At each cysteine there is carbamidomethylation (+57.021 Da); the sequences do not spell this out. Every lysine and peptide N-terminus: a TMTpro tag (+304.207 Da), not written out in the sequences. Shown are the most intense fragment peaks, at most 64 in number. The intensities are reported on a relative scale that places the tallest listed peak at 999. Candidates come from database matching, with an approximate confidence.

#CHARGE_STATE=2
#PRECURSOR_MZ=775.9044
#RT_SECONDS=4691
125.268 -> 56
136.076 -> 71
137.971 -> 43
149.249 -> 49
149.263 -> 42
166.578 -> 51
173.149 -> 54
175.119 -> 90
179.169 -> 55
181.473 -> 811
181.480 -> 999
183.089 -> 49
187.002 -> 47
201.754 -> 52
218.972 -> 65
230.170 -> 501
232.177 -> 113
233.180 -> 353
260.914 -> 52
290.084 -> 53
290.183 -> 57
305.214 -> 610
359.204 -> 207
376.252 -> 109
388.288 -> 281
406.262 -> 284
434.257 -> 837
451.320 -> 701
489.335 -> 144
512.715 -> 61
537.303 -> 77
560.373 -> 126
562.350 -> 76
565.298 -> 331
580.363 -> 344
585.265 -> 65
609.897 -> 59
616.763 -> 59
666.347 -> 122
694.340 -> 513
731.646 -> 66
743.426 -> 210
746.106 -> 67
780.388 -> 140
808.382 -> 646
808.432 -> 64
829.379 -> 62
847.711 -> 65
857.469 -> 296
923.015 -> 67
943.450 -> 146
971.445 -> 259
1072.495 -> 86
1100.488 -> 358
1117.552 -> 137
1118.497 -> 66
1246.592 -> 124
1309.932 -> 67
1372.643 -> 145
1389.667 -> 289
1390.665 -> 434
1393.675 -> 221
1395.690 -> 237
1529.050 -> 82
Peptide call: EMENYEK (prob. 0.99)
Modifications: only the fixed ones; Error: -0.1 ppm; Matched intensity: 48%; Bonds covered: 6 of 6; Measured neutral mass: 1549.794 Da; Order not fixed by the main ion series: none
Annotated peaks: 434.26 [b1], 451.32 [y1], 808.38 [b4], 305.21 [cleaved tag], 694.34 [b3], 1100.49 [b6], 580.36 [y2], 565.30 [b2], 857.47 [y4], 406.26 [a1], 971.45 [b5], 743.43 [y3], 943.45 [a5], 780.39 [a4], 1117.55 [y6], 666.35 [a3], 1072.50 [a6], 537.30 [a2], 562.35 [y2-H2O], 136.08 [immonium Y]

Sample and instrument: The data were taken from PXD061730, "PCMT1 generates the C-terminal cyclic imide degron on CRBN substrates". Species in the dataset: Homo sapiens and Mus musculus. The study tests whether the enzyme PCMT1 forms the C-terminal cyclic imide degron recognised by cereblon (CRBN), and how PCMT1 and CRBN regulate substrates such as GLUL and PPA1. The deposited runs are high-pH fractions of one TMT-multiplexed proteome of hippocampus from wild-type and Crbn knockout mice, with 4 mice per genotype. Conditions of this sample: run type: fraction series; material: hippocampus; tmt channels: wild type and Crbn knockout mice (4 each); fraction: 10. Proteins were digested with trypsin. The fragmentation method was HCD, and the measurements were made on Orbitrap Eclipse.